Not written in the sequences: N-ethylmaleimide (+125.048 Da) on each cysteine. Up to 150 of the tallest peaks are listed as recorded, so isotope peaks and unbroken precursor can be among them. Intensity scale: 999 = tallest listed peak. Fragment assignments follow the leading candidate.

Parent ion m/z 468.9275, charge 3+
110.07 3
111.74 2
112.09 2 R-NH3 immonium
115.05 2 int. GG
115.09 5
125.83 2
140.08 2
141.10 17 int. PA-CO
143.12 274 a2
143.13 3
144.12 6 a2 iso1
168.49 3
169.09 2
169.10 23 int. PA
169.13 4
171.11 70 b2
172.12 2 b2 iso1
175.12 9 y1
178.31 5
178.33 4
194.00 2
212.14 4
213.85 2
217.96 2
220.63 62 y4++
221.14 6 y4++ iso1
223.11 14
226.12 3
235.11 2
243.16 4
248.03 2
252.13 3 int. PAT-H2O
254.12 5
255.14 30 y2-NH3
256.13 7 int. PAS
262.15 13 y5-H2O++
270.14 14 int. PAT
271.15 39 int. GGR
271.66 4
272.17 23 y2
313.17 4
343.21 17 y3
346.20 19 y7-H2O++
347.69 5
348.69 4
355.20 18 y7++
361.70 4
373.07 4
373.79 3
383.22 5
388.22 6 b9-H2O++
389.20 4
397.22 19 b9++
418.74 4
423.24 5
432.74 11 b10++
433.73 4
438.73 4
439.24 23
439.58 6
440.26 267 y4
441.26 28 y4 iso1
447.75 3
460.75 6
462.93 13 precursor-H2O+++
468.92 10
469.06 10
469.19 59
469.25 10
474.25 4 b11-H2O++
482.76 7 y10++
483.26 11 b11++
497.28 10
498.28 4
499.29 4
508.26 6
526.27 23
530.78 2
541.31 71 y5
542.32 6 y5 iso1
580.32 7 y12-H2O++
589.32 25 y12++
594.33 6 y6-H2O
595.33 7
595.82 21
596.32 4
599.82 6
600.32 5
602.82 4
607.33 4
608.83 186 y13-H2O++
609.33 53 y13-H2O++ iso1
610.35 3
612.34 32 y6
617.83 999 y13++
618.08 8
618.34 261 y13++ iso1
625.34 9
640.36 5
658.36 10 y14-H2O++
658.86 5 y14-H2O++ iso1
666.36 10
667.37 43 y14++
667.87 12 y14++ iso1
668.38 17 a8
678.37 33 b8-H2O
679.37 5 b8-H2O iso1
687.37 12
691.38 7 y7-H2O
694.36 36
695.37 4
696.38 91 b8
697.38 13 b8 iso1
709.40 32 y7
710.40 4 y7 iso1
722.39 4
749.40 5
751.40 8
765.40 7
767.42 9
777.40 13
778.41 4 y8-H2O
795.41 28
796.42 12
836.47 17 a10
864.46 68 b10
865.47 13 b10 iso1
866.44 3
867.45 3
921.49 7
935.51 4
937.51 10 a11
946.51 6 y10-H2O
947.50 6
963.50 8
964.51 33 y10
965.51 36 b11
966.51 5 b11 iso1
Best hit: AVGGRPASPATPAPR
Assignment confidence: almost certain
Precursor mass error: -1.9 ppm
Cleavages seen: 11 of 14

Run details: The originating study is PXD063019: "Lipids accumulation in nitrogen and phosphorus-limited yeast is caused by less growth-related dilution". Organisms in this study: Yarrowia lipolytica and Rhodotorula toruloides. The study tests whether lipid accumulation in nitrogen- or phosphorus-limited oleaginous yeasts comes from higher lipid biosynthetic flux or from less dilution by growth, using 13C-glucose tracing and quantitative proteomics in Rhodotorula toruloides and Yarrowia lipolytica. These runs are label-free, absolute-quantification proteomics of R. toruloides lysate spiked with the UPS2 standard and fractionated by reverse-phase HPLC. Recorded for this sample: strain: IFO0880; material: cells; method: label-free data-dependent acquisition, Orbitrap Fusion Lumos. Proteins were subjected to digestion with trypsin. The fragments were produced by HCD.